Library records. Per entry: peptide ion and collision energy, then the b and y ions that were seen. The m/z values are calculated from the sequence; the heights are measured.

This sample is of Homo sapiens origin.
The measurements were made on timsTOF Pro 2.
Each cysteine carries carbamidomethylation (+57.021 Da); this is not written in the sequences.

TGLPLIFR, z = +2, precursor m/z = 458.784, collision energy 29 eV
435.271 -- 841 <y(3)>
548.355 -- 999 <y(4)>
645.408 -- 868 <y(5)>
758.492 -- 749 <y(6)>
815.514 -- 631 <y(7)>

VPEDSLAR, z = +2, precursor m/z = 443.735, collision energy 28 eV
246.156 -- 706 <y(2)>
446.272 -- 188 <y(4)>
561.299 -- 999 <y(5)>
690.342 -- 421 <y(6)>
787.394 -- 796 <y(7)>

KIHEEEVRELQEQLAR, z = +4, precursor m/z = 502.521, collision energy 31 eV
246.156 -- 212 <y(2)>
319.169 -- 587 <b(5)++>
359.240 -- 175 <y(3)>
487.299 -- 816 <y(4)>
511.275 -- 444 <b(8)++>
571.817 -- 334 <y(9)++>
575.796 -- 342 <b(9)++>
616.341 -- 342 <y(5)>
621.352 -- 424 <y(10)++>
632.338 -- 999 <b(10)++>
637.330 -- 396 <b(5)>
685.873 -- 400 <y(11)++>
696.367 -- 428 <b(11)++>
750.394 -- 184 <y(12)++>
760.889 -- 130 <b(12)++>
814.916 -- 396 <y(13)++>
824.918 -- 261 <b(13)++>
1263.669 -- 224 <b(10)>

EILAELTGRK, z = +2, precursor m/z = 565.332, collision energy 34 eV
243.134 -- 197 <b(2)>
356.218 -- 253 <b(3)>
360.235 -- 806 <y(3)>
461.283 -- 493 <y(4)>
574.367 -- 610 <y(5)>
669.382 -- 165 <b(6)>
703.410 -- 606 <y(6)>
770.429 -- 84 <b(7)>
774.447 -- 999 <y(7)>
887.531 -- 726 <y(8)>

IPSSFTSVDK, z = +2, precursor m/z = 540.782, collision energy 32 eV
211.144 -- 452 <b(2)>
262.140 -- 536 <y(2)>
361.208 -- 396 <y(3)>
532.277 -- 312 <b(5)>
549.288 -- 820 <y(5)>
720.356 -- 346 <b(7)>
783.388 -- 999 <y(7)>
967.473 -- 675 <y(9)>